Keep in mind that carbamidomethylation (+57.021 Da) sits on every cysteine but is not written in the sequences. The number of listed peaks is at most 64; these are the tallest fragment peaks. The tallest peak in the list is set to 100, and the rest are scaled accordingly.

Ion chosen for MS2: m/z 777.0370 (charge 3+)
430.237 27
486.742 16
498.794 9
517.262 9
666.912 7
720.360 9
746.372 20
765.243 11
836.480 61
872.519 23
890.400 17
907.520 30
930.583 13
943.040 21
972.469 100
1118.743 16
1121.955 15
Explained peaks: y4 430.24; y9++ 486.74; y5 517.26; y14++ 720.36; y7 746.37; b8 890.40; y9 972.47
Match: STIEETQTPANANPETQSPDAK - weak, 60%

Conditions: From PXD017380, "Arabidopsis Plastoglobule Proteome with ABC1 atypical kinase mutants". The analysed material came from Arabidopsis thaliana. Digestion was done with trypsin. Recorded on Q Exactive.